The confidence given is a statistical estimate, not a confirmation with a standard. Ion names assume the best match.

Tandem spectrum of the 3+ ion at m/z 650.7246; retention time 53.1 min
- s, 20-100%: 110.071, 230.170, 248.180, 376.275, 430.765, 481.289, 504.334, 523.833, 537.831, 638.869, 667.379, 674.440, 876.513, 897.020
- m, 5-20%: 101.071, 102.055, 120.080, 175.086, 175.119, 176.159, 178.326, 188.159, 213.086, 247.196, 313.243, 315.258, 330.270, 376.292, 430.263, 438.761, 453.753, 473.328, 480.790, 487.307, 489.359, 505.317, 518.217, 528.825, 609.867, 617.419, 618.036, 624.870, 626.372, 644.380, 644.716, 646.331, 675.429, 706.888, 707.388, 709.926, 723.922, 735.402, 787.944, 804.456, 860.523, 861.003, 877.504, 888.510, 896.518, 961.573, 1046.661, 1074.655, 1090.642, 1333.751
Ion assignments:
imm(Q) 101.071
cleaved tag 230.170
y1 376.275
b4 2+ 430.765
y5 2+ 438.761
b5 2+ 481.289
y2-NH3 487.307
y2 504.334
b6-H2O 2+ 528.825
b6 2+ 537.831
y3 617.419
b7 2+ 638.869
p-H2O 3+ 644.716
b8 2+ 667.379
y4 674.440
b9 2+ 723.922
b10 2+ 787.944
b4 860.523
y5 876.513
b5 961.573
a6 1046.661
b6 1074.655
y7 1090.642
b8 1333.751
Interpretation: [TMT6plex]-K[TMT6plex]SADTLW[Oxidation]GIQK[TMT6plex] (0.90)
Calculated mass: 1949.1554 Da
Precursor error: -1.8 ppm
Bond coverage: 7 of 10
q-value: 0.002
Protein: L-lactate dehydrogenase A chain (Ldha, P06151)
Protein's organism: Mus musculus
Precursor neutral mass: 1949.152 Da
Order taken from the database: K1-D4

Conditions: Derived from Mus musculus. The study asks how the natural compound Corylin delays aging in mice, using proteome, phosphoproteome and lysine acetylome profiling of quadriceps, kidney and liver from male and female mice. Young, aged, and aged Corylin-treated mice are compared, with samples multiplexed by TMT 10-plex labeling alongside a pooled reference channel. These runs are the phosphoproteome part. The enzyme used for digestion was trypsin. Spectra from Orbitrap Fusion Lumos.